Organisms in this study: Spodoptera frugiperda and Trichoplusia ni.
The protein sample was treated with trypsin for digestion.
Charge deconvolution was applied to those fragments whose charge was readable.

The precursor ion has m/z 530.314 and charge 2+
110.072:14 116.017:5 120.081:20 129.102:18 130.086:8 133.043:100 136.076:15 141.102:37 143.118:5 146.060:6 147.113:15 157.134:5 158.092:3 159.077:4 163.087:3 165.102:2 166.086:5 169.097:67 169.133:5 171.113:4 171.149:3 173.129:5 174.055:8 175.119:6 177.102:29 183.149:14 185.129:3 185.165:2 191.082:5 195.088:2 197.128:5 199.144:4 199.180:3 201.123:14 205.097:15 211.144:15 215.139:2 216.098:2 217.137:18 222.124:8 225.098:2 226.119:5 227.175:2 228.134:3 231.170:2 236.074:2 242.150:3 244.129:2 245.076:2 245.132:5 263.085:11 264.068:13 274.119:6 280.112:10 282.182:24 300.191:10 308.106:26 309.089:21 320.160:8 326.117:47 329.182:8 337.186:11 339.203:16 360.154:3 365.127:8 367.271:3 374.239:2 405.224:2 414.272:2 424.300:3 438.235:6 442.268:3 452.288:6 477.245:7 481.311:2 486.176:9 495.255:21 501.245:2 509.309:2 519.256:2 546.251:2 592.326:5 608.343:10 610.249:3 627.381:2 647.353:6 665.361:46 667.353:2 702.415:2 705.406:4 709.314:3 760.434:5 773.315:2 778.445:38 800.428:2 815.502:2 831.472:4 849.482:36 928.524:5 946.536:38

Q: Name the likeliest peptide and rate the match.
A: IPAIGIGTW[Trp->Kynurenin]K, probability 0.90

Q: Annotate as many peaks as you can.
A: 147.11 [y1]; 337.19 [y2]; 438.24 [y3]; 495.26 [y4]; 608.34 [y5]; 665.36 [y6]; 778.45 [y7]; 849.48 [y8]; 946.54 [y9]; 211.14 [b2]; 282.18 [b3]; 452.29 [b5]; 129.10 [y1-H2O]; 130.09 [y1-NH3]; 320.16 [y2-NH3]; 477.25 [y4-H2O]; 647.35 [y6-H2O]; 760.43 [y7-H2O]; 831.47 [y8-H2O]; 928.52 [y9-H2O]; 183.15 [a2]; 228.13 [int GIG]; 242.15 [int AIG]; 329.18 [int GIGT]; 339.20 [int PAIG]; 509.31 [int PAIGIG]

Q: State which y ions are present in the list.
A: y1, y2, y3, y4, y5, y6, y7, y8 and y9.

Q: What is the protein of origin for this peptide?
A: Aldo-keto reductase family 1 member B1-like isoform X2 (LOC118278850, A0A9R0DHV0, Spodoptera frugiperda), residues 15 to 24.

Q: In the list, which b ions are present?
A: b2, b3 and b5.

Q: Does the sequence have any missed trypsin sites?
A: Missed cleavages: none.